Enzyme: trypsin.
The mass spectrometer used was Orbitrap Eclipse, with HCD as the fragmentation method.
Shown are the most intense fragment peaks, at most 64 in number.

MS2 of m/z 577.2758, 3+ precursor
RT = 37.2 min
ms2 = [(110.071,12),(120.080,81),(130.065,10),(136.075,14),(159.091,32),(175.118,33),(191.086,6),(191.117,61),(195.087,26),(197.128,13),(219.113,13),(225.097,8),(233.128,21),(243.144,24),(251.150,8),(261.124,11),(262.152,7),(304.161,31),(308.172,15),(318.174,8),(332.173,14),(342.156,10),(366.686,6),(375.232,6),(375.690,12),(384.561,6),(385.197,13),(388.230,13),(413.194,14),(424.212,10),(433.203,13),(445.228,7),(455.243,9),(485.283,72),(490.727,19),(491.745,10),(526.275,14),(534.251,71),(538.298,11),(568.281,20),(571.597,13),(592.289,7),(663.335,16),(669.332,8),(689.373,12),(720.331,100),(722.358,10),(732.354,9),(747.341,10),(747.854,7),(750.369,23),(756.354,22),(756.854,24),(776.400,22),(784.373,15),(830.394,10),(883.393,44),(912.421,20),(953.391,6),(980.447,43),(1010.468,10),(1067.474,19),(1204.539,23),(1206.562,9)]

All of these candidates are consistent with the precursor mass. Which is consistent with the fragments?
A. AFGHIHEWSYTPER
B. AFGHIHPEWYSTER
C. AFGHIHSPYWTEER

C

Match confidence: 99%
Assigned peaks: 110.071: immonium H, 120.080: immonium F, 136.075: immonium Y, 159.091: immonium W, 175.118: y1, 191.117: a2, 195.087: internal GH, 219.113: b2, 225.097: internal HS, 233.128: internal PY-CO, 251.150: internal HI, 261.124: internal PY, 304.161: y2, 308.172: internal GHI, 332.173: b6++, 342.156: internal FGH, 366.686: b7-H2O++, 375.690: b7++, 385.197: a4, 413.194: b4, 424.212: b8++, 433.203: y3, 445.228: internal GHIH, 455.243: internal FGHI, 490.727: y7++, 526.275: b5, 534.251: y4, 571.597: p-NH3+++, 663.335: b6, 720.331: y5, 732.354: b7-H2O, 750.369: b7, 756.354: y12++, 756.854: y12++ 13C, 883.393: y6, 980.447: y7, 1067.474: y8, 1204.539: y9